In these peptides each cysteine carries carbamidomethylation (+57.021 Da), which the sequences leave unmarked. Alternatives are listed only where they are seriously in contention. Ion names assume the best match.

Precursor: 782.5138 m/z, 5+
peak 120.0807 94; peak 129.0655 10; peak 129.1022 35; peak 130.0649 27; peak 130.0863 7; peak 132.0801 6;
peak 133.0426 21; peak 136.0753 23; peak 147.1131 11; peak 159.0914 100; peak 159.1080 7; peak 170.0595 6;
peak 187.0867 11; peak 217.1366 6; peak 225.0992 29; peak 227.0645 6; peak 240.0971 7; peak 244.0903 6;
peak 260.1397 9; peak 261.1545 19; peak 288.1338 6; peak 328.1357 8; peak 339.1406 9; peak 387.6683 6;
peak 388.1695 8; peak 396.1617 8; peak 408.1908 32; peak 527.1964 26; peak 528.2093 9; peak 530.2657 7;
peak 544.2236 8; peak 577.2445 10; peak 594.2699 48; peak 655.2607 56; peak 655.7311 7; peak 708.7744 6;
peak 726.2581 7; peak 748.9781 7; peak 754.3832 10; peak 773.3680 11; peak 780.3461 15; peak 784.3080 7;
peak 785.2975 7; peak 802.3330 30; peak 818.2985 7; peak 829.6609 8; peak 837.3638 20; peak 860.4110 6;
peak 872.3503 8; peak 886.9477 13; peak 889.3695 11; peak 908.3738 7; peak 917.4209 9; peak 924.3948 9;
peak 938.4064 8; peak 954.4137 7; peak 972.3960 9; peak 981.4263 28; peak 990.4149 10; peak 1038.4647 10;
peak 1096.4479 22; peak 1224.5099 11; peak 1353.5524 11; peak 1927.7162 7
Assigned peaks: [(159.0914, "W immonium"), (120.0807, "F immonium"), (655.2607, "b6+"), (594.2699, "y4+"), (129.1022, "y1-H2O+"), (408.1908, "y3+"), (802.3330, "b7+"), (225.0992, "b2+"), (981.4263, "y8+"), (527.1964, "b5+"), (1096.4479, "y9+"), (133.0426, "C(cam) immonium"), (837.3638, "y6+"), (261.1545, "y2+"), (780.3461, "y5+"), (773.3680, "y6-CH4SO+"), (1224.5099, "y10+"), (889.3695, "b8+"), (147.1131, "y1+"), (1353.5524, "y11+"), (990.4149, "b9+"), (577.2445, "y4-NH3+"), (260.1397, "internal-TW-CO"), (339.1406, "b3+"), (972.3960, "b9-H2O+"), (917.4209, "y8-CH4SO+"), (924.3948, "y7+"), (328.1357, "b6++"), (396.1617, "b4+"), (872.3503, "b8-NH3+"), (130.0863, "y1-NH3+"), (785.2975, "b7-NH3+"), (784.3080, "b7-H2O+"), (244.0903, "internal-QD"), (288.1338, "internal-TW")]
Peptide candidates: {"SHNGMQFSTWDNDNDKFEGNCAEQDGSGWWM[Oxidation]NK": "98%"}
Modified residues: oxidation on M31
Calculated monoisotopic mass: 3907.5322 Da
Backbone bonds with an ion: 19 of 32
Source protein: Fibrinogen gamma chain (FGG, P02679)
Observed mass: 3907.533 Da
Specificity: one end was not made by the enzyme

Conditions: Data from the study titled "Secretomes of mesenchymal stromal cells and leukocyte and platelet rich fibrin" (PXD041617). The sample is from Homo sapiens. Experimental condition: material: L-PRF conditioned medium; extract: conditioned medium, 3 kDa ultrafiltration. The protease here was trypsin. Run on LTQ Orbitrap Elite, fragmented with HCD.